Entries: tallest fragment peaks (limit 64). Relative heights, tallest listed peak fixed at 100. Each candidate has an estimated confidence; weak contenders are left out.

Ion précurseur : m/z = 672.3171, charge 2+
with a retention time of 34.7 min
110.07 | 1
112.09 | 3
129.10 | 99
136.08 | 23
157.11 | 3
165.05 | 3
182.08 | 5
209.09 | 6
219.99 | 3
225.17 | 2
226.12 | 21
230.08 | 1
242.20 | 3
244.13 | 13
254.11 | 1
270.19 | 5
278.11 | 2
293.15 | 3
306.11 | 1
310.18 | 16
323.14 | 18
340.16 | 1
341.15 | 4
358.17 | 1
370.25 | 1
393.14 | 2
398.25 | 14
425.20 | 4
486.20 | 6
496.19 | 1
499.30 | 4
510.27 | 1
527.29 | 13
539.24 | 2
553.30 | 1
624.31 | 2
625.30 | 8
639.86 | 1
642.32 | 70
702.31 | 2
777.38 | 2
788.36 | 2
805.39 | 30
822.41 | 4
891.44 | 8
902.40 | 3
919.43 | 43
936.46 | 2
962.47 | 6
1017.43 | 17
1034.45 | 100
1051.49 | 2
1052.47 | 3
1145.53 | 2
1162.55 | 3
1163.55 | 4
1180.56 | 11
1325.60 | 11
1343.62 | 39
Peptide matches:
1. RIQEDYNDKY: high, 99%
Chemical formula: C58H86N16O21
Mass error: +3.2 ppm
Intensity explained: 67%
Cleavages seen: 8 of 9
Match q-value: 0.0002
Organism: Homo sapiens
Order not shown by the fragments: R1-I2
Fragment annotation:
112.09	imm R-NH3
136.08	imm Y
182.08	y1
230.08	internal ND
242.20	a2
244.13	internal DK
270.19	b2
278.11	internal YN
293.15	y2-NH3
310.18	y2
358.17	internal NDK
370.25	a3
393.14	internal DYN
398.25	b3
425.20	y3
499.30	a4
510.27	b4-NH3
527.29	b4
539.24	y4
624.31	b5-H2O
625.30	b5-NH3
642.32	b5
702.31	y5
788.36	b6-NH3
805.39	b6
891.44	a7
902.40	b7-NH3
919.43	b7
1017.43	b8-NH3
1034.45	b8
1145.53	b9-NH3
1162.55	b9
1343.62	prec

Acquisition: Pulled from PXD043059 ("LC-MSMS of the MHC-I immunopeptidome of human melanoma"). The material is from Homo sapiens. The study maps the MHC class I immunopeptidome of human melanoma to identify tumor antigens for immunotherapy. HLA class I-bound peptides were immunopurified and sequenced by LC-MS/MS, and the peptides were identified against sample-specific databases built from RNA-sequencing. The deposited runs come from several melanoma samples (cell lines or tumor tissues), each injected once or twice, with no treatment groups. Sample conditions: extract: MHC class I immunoprecipitated peptides. There was no protease digestion in this experiment. What were the spectra measured on? orbitrap.